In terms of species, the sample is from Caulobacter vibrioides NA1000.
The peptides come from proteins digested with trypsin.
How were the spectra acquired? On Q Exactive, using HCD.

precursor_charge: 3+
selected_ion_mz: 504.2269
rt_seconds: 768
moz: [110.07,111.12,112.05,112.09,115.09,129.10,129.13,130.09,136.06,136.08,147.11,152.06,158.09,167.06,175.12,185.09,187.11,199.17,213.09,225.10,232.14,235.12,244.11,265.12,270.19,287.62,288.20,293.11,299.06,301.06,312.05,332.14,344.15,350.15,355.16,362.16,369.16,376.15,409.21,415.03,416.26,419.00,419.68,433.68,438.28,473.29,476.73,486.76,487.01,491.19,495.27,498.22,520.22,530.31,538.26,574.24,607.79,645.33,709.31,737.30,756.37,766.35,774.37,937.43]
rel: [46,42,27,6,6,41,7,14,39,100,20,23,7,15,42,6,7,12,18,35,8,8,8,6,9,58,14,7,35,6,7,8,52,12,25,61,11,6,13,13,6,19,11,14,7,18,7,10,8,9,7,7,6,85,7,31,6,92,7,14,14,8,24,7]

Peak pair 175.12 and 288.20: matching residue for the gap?
It works out to 113.08, which fits leucine or isoleucine (L/I) (residue mass 113.08).

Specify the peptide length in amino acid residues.
Number of residues: 13.

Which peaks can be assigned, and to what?
175.12 = y1 +R | 288.20 = y2 +L | 416.26 = y3 +Q | 473.29 = y4 +G | 530.31 = y5 +G | 645.33 = y6 +D | 774.37 = y7 +E | 937.43 = y8 +Y | 225.10 = b2 +SH | 362.16 = b3 +H | 574.24 = b5 +PD | 287.62 = b5²⁺ | 737.30 = b6 +Y | 369.16 = b6²⁺ | 433.68 = b7²⁺ +E | 491.19 = b8²⁺ +D | 158.09 = y1-NH3 | 270.19 = y2-H2O | 756.37 = y7-H2O | 344.15 = b3-H2O | 709.31 = a6 | 498.22 = precursor-H2O³⁺ | 185.09 = internal PD-CO | 213.09 = internal PD | 235.12 = internal HP | 265.12 = internal YE-CO | 293.11 = internal YE | 350.15 = internal HPD | 376.15 = internal PDY | 110.07 = imm H | 112.09 = imm R-NH3 | 136.08 = imm Y

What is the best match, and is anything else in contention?
SHHPDYEDGGQLR
ID confidence: almost certain, 99%
Next best: none

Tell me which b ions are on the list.
b2, b3, b5, b6, b7 and b8.

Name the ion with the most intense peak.
The ion at m/z 136.08 is imm Y, corresponding to the immonium ion of tyrosine.